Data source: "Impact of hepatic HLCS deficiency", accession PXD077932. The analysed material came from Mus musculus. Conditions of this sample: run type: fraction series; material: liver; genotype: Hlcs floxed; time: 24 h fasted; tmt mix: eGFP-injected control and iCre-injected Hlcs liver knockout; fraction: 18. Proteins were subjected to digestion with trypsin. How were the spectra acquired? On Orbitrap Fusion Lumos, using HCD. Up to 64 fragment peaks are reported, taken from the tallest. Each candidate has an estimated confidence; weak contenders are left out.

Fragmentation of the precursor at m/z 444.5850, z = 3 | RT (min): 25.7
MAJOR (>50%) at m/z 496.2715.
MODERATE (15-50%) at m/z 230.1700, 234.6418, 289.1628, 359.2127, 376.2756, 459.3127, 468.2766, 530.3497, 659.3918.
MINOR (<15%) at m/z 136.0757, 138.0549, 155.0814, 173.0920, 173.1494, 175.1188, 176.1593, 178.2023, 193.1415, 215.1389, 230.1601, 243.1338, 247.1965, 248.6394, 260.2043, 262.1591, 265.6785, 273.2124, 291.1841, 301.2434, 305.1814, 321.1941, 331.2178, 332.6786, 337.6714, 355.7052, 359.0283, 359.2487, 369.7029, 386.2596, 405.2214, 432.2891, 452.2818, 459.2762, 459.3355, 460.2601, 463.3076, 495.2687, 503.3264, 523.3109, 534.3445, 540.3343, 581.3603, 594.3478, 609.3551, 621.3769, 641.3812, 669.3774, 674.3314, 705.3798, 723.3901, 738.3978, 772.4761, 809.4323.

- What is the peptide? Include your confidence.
  [TMT6plex]-EHIEAM[Oxidation]K[TMT6plex]
Match probability: 99%

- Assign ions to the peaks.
  215.1389 = IE-CO internal, 230.1601 = y2-CH4SO 2+, 230.1700 = intact tag, 243.1338 = IE internal, 248.6394 = b2 2+, 262.1591 = y2 2+, 289.1628 = y3-NH3 2+, 305.1814 = b3 2+, 331.2178 = a1, 359.2127 = b1, 359.2487 = y1-NH3, 369.7029 = b4 2+, 376.2756 = y1, 405.2214 = b5 2+, 459.3127 = y2-CH4SO, 468.2766 = a2, 496.2715 = b2, 523.3109 = y2, 530.3497 = y3-CH4SO, 581.3603 = a3, 594.3478 = y3, 609.3551 = b3, 659.3918 = y4-CH4SO, 705.3798 = y4-H2O, 723.3901 = y4, 738.3978 = b4, 772.4761 = y5-CH4SO, 809.4323 = b5

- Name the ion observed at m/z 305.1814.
  You are looking at b3 2+ at m/z 305.1814, which corresponds to the first 3 residues (EHI), charge 2+.

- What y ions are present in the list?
  y1, y2, y3 and y4.